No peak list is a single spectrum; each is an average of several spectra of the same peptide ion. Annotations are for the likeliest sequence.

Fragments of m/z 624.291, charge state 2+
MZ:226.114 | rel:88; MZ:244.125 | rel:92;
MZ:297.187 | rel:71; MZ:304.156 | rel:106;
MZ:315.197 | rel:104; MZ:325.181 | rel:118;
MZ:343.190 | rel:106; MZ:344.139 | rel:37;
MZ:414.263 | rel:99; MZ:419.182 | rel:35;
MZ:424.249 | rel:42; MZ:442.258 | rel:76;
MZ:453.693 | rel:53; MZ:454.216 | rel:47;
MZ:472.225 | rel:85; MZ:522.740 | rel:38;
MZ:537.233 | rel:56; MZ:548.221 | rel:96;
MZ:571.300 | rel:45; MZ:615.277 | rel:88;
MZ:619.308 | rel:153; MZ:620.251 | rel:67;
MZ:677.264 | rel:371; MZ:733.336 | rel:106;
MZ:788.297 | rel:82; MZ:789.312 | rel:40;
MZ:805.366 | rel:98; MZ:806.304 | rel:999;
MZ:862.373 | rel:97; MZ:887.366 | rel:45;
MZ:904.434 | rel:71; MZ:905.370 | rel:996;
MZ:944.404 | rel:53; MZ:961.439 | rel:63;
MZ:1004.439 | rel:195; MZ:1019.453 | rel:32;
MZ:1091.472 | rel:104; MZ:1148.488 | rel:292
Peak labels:
  304.16 y2 +ER
  419.18 y3 +D
  548.22 y4 +E
  677.26 y5 +E
  806.30 y6 +E
  905.37 y7 +V
  1004.44 y8 +V
  1091.47 y9 +S
  1148.49 y10 +G
  244.13 b3 +VGS
  343.19 b4 +V
  442.26 b5 +V
  571.30 b6 +E
  944.40 b9 +EED
  788.30 y6-18
  887.37 y7-18
  537.23 y9-18^2+
  226.11 b3-18
  325.18 b4-18
  424.25 b5-18
  315.20 a4
  414.26 a5
  615.28 prec-18^2+
  789.31 y6-18 iso1
Suggested sequence: VGSVVEEEDER [high]
PTMs: none | Theoretical neutral mass: 1246.5677 Da | Intensity explained: 81% | Order taken from the database: E10-R11

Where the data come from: Sample origin: Zea mays. Peptide fragmentation: CID.